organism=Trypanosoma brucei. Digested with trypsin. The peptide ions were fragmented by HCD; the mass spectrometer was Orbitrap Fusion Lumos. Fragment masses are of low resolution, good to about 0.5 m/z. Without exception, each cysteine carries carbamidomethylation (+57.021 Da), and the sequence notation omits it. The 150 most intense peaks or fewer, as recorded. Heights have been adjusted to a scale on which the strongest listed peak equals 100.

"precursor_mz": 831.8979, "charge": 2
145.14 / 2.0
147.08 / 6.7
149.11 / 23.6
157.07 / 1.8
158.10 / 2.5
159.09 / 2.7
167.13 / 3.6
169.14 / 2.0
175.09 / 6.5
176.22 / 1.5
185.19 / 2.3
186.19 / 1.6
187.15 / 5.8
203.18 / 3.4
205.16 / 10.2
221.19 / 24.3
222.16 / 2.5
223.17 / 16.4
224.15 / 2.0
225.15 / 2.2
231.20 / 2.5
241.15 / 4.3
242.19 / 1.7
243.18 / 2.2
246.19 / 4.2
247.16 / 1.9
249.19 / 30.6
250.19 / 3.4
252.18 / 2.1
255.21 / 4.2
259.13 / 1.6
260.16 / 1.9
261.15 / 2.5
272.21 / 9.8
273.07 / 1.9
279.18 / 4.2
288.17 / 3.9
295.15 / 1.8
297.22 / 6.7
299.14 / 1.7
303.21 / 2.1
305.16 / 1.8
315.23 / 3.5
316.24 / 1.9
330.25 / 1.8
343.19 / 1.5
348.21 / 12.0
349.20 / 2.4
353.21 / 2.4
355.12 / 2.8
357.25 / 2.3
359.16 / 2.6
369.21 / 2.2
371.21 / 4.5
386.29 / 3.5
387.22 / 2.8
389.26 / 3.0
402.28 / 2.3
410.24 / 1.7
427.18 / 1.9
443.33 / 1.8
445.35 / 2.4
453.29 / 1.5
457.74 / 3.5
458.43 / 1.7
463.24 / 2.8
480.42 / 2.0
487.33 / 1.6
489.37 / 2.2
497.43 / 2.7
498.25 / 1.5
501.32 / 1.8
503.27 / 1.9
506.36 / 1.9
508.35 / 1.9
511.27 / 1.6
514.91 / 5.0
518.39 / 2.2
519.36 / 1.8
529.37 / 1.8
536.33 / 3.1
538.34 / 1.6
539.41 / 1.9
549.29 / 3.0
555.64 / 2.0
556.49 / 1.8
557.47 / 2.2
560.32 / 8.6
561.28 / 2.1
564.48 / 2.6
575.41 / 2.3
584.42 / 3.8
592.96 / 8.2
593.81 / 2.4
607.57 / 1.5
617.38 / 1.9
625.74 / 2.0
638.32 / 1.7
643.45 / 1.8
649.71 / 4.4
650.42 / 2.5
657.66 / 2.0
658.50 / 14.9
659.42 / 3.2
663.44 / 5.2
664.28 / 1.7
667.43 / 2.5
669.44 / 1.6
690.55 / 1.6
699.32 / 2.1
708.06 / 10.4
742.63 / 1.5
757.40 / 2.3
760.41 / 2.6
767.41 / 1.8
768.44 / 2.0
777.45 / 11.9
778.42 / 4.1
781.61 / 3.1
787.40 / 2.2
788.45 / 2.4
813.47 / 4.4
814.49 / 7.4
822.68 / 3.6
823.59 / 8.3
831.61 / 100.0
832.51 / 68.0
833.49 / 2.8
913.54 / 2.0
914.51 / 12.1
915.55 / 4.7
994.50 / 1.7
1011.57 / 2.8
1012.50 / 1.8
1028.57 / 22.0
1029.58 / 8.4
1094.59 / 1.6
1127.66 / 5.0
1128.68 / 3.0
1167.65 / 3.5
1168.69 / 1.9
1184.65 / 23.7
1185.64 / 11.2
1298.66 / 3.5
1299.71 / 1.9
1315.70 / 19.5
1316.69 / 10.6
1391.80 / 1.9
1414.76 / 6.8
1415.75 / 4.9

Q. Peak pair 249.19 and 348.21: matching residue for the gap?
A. Gap of 99.02 observed, consistent with residue mass 99.07 for valine (V).

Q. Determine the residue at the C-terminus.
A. R, that is, arginine.

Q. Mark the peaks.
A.
mz,ion
175.09,y1
272.21,y2
386.29,y3
549.29,y4
663.44,y5
777.45,y6
914.51,y7
457.74,y7++
1028.57,y8
514.91,y8++
1127.66,y9
564.48,y9++
1184.65,y10
592.96,y10++
1315.70,y11
658.50,y11++
1414.76,y12
708.06,y12++
781.61,y13++
249.19,b2
348.21,b3
536.33,b5
1391.80,b12
255.21,y2-NH3
760.41,y6-NH3
1011.57,y8-NH3
1167.65,y10-NH3
1298.66,y11-NH3
231.20,b2-H2O
330.25,b3-H2O
518.39,b5-H2O
617.38,b6-H2O
221.19,a2
508.35,a5
664.28,y5 isotope
778.42,y6 isotope
915.55,y7 isotope
1012.50,y8-NH3 isotope
1029.58,y8 isotope
1128.68,y9 isotope
1168.69,y10-NH3 isotope
1185.64,y10 isotope
1299.71,y11-NH3 isotope
1316.69,y11 isotope
1415.75,y12 isotope

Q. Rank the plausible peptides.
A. TFVMGVNHNNYNPR
Estimated confidence: 99%